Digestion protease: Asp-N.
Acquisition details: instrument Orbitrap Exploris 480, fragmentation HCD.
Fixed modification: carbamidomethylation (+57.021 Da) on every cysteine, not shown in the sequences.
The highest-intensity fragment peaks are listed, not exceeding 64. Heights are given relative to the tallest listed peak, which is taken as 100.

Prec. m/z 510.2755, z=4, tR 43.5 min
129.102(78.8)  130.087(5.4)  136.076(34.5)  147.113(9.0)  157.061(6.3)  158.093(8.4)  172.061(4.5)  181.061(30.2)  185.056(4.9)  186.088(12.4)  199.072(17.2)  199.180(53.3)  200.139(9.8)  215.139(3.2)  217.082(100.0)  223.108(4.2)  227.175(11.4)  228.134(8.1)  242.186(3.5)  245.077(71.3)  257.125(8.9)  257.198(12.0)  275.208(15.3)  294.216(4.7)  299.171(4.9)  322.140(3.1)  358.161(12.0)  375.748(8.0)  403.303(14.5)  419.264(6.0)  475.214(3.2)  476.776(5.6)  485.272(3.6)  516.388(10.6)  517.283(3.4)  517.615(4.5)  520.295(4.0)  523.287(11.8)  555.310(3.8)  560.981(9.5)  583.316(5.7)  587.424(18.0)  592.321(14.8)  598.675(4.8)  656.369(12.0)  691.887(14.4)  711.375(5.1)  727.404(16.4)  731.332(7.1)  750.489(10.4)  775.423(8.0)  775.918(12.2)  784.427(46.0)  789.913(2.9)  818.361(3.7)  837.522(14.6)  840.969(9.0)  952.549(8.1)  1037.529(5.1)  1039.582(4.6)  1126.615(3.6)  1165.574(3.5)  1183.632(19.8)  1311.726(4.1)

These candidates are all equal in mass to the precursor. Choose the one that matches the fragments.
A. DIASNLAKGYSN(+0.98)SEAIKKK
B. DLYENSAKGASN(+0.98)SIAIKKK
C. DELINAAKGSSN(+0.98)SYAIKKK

C, that is, DELINAAKGSSN(+0.98)SYAIKKK. Count the b and y ions that match: 6 for A, 6 for B and 29 for C.

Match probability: 99%
Ions assigned: 129.102 y1-H2O | 130.087 y1-NH3 | 136.076 imm Y | 147.113 y1 | 158.093 int. NA-CO | 186.088 int. NA | 199.180 int. LI-CO | 200.139 int. AK | 217.082 a2 | 227.175 int. LI | 228.134 int. IN | 242.186 int. IK | 245.077 b2 | 257.125 int. NAA | 257.198 y2-H2O | 275.208 y2 | 294.216 y5++ | 299.171 int. INA | 322.140 int. SYA | 358.161 b3 | 375.748 y6++ | 403.303 y3 | 419.264 y7++ | 476.776 y8++ | 485.272 y14+++ | 516.388 y4 | 520.295 y9++ | 523.287 y15+++ | 560.981 y16+++ | 583.316 y11-H2O++ | 587.424 y5 | 592.321 y11++ | 598.675 y17+++ | 656.369 y12++ | 691.887 y13++ | 727.404 y14++ | 750.489 y6 | 775.423 y15-H2O++ | 775.918 y15-NH3++ | 784.427 y15++ | 837.522 y7 | 840.969 y16++ | 952.549 y8 | 1039.582 y9 | 1126.615 y10 | 1183.632 y11 | 1311.726 y12